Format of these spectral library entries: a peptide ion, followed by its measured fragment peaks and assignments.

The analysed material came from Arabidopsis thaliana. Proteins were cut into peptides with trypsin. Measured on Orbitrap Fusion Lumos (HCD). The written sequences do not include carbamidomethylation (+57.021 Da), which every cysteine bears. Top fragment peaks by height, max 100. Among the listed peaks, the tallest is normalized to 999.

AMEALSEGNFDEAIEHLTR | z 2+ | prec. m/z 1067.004
1) pic 1930.9247 / 31 = y17+
2) pic 1801.8696 / 69 = y16+
3) pic 1730.8276 / 206 = y15+
4) pic 1713.8241 / 41 = y15-NH3+
5) pic 1617.7489 / 999 = y14+
6) pic 1600.7257 / 141 = y14-NH3+
7) pic 1599.7443 / 68 = y14-H2O+
8) pic 1581.7343 / 28
9) pic 1530.7188 / 391 = y13+
10) pic 1513.7026 / 102 = y13-NH3+
11) pic 1512.7009 / 72 = y13-H2O+
12) pic 1401.6741 / 822 = y12+
13) pic 1384.6511 / 83 = y12-NH3+
14) pic 1383.6613 / 29 = y12-H2O+
15) pic 1361.6730 / 35
16) pic 1352.5745 / 27
17) pic 1344.6566 / 193 = y11+
18) pic 1327.6210 / 45 = y11-NH3+
19) pic 1310.5913 / 25
20) pic 1239.4861 / 222
21) pic 1238.4868 / 177
22) pic 1237.4860 / 72
23) pic 1230.6080 / 300 = y10+
24) pic 1229.5067 / 27
25) pic 1083.5448 / 355 = y9+
26) pic 1058.4982 / 54
27) pic 1049.5024 / 43
28) pic 968.5184 / 465 = y8+
29) pic 957.4613 / 32
30) pic 950.4980 / 78 = y8-H2O+
31) pic 901.4329 / 35 = y16++
32) pic 865.9230 / 55 = y15++
33) pic 857.4028 / 30 = y15-NH3++
34) pic 839.4761 / 294 = y7+
35) pic 822.4401 / 27 = y7-NH3+
36) pic 809.3808 / 96 = y14++
37) pic 800.8721 / 32 = y14-NH3++
38) pic 771.3401 / 29 = b8-H2O+
39) pic 768.4372 / 184 = y6+
40) pic 714.3132 / 29 = b7-H2O+
41) pic 709.3351 / 95
42) pic 701.3364 / 60 = y12++
43) pic 655.3534 / 376 = y5+
44) pic 638.3310 / 29 = y5-NH3+
45) pic 637.3435 / 30 = y5-H2O+
46) pic 614.2950 / 37
47) pic 603.2808 / 41 = b6+
48) pic 601.2302 / 52
49) pic 585.2704 / 35 = b6-H2O+
50) pic 566.2428 / 31
51) pic 543.2551 / 39
52) pic 539.2318 / 26
53) pic 530.1925 / 49
54) pic 526.3104 / 448 = y4+
55) pic 516.2489 / 79 = b5+
56) pic 490.1980 / 36
57) pic 488.2544 / 84 = a5+
58) pic 472.1873 / 62
59) pic 471.2287 / 82
60) pic 440.2516 / 36
61) pic 403.1654 / 501 = b4+
62) pic 401.2053 / 28 = int(EALS)
63) pic 401.1499 / 58
64) pic 400.1904 / 46
65) pic 391.1625 / 37
66) pic 389.2512 / 167 = y3+
67) pic 385.2082 / 76
68) pic 383.1927 / 56
69) pic 375.1694 / 42 = a4+
70) pic 360.1229 / 54
71) pic 359.1714 / 38
72) pic 341.2186 / 99
73) pic 341.1496 / 32
74) pic 340.1508 / 49
75) pic 332.1278 / 670 = b3+
76) pic 314.1711 / 61 = int(EAL)
77) pic 314.1171 / 29 = b3-H2O+
78) pic 296.1609 / 52 = int(EAL-H2O)
79) pic 283.1433 / 27
80) pic 276.1671 / 165 = y2+
81) pic 276.1347 / 52
82) pic 272.1606 / 30 = int(ALS)
83) pic 272.1243 / 51
84) pic 271.1481 / 39
85) pic 263.1037 / 31 = int(FD)
86) pic 261.0903 / 104 = int(ME)
87) pic 256.1661 / 33
88) pic 251.1500 / 28 = int(HL)
89) pic 235.1083 / 34 = int(FD-CO)
90) pic 217.0819 / 39 = int(SE)
91) pic 215.1394 / 31 = int(LT)
92) pic 203.0849 / 483 = b2+
93) pic 201.1231 / 41 = int(LS)
94) pic 201.0869 / 158 = int(EA)
95) pic 185.1282 / 38 = int(AL)
96) pic 179.7446 / 36
97) pic 178.3601 / 52
98) pic 178.3403 / 61
99) pic 175.1187 / 128 = y1+
100) pic 175.0898 / 314 = a2+
P(correct): 99%

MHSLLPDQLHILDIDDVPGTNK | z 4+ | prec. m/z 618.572
1) pic 1588.8143 / 92
2) pic 1389.6997 / 44
3) pic 1388.6978 / 40
4) pic 1295.6469 / 81
5) pic 1279.6517 / 87
6) pic 1275.6200 / 252
7) pic 1245.6791 / 44
8) pic 1180.5859 / 122
9) pic 1160.5997 / 35
10) pic 1081.5160 / 125
11) pic 1065.5710 / 37
12) pic 1045.5648 / 41
13) pic 1021.5311 / 222
14) pic 982.6033 / 185
15) pic 966.4888 / 36
16) pic 952.5095 / 107
17) pic 934.4945 / 40
18) pic 932.4847 / 75
19) pic 930.4939 / 38
20) pic 928.9648 / 241 = b16++
21) pic 919.9601 / 46 = b16-H2O++
22) pic 893.4781 / 47
23) pic 892.4922 / 86
24) pic 871.4537 / 56 = b15++
25) pic 870.5134 / 47
26) pic 869.5208 / 842
27) pic 863.4418 / 39
28) pic 851.4725 / 40
29) pic 845.4036 / 34 = y8+
30) pic 839.4293 / 91
31) pic 822.4059 / 41
32) pic 817.4553 / 62
33) pic 814.4402 / 52 = b14++ 13C
34) pic 813.9413 / 44 = b14++
35) pic 772.4671 / 71
36) pic 763.4453 / 63
37) pic 757.3968 / 237 = b13++
38) pic 754.4187 / 59
39) pic 749.3893 / 60
40) pic 749.0657 / 38
41) pic 748.3975 / 60 = b13-H2O++
42) pic 738.3835 / 85
43) pic 730.3708 / 44 = y7+
44) pic 714.9252 / 53
45) pic 714.6748 / 65
46) pic 714.4182 / 46
47) pic 705.9001 / 39
48) pic 704.3762 / 64 = int(PDQLHI)
49) pic 701.4288 / 47
50) pic 700.3875 / 52 = b12++ 13C
51) pic 699.8838 / 49 = b12++
52) pic 650.3621 / 69
53) pic 648.3317 / 49
54) pic 643.3405 / 57 = b11++
55) pic 639.3265 / 80
56) pic 625.2972 / 44
57) pic 591.2935 / 45 = int(PDQLH)
58) pic 590.7993 / 71
59) pic 586.7989 / 72 = b10++
60) pic 582.3076 / 247 = b5+
61) pic 572.3902 / 38
62) pic 564.2971 / 59 = b5-H2O+
63) pic 554.3100 / 56 = a5+
64) pic 541.3423 / 59
65) pic 541.2615 / 80
66) pic 522.3033 / 49
67) pic 516.2784 / 999 = y5+
68) pic 499.2592 / 44
69) pic 498.2674 / 108 = y5-H2O+
70) pic 491.8066 / 139
71) pic 469.2240 / 100 = b4+
72) pic 451.2138 / 75 = b4-H2O+
73) pic 435.2644 / 426
74) pic 429.2007 / 40
75) pic 420.2211 / 36
76) pic 419.2249 / 128 = y4+
77) pic 411.2156 / 35
78) pic 388.1827 / 64
79) pic 371.1591 / 38
80) pic 370.1728 / 49 = int(PGTN)
81) pic 362.2043 / 48 = y3+
82) pic 356.1391 / 106 = b3+
83) pic 344.1454 / 63 = int(DID)
84) pic 338.1297 / 38 = b3-H2O+
85) pic 330.1296 / 45 = int(DDV)
86) pic 269.1071 / 292 = b2+
87) pic 261.1562 / 64 = y2+
88) pic 258.6427 / 499 = y5++
89) pic 252.0806 / 42
90) pic 231.0617 / 41
91) pic 229.1186 / 53
92) pic 226.1189 / 35
93) pic 215.1391 / 201
94) pic 201.1236 / 52
95) pic 199.1804 / 36
96) pic 197.1281 / 36
97) pic 187.1441 / 559
98) pic 187.1070 / 41
99) pic 178.3449 / 69
100) pic 175.1189 / 50
P(correct): 99%